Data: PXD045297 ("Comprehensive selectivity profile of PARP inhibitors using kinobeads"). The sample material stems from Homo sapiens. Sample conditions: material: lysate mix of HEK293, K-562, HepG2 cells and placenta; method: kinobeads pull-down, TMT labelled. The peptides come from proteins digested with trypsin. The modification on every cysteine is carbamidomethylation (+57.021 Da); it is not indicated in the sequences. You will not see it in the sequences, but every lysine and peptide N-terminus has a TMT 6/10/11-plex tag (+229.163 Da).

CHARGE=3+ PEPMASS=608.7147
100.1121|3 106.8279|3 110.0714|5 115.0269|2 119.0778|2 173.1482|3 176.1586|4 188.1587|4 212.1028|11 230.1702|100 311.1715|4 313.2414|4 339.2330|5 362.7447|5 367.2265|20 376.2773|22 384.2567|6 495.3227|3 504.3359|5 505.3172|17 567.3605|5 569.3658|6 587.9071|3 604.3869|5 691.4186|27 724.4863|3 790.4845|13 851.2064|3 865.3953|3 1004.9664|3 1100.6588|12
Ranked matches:
1. HKPNVVSVEK - 99%
Mods: only the fixed ones | Calculated monoisotopic mass: 1823.1238 Da | Precursor mass error: -0.8 ppm | Explained intensity: 82% | Cleavages seen: 7 of 9 | Protein's organism: Homo sapiens | Observed mass: 1823.122 Da | Residues the ladder does not order: P3-V5
Explained peaks:
376.2773  y1 +K
505.3172  y2 +E
604.3869  y3 +V
691.4186  y4 +S
790.4845  y5 +V
1100.6588  y8 +PNV
367.2265  b1 +H
724.4863  b2 +K
362.7447  b2^2
567.3605  b6^2
339.2330  a1
212.1028  int(PN)
311.1715  int(PNV)
110.0714  H immonium
230.1702  whole tag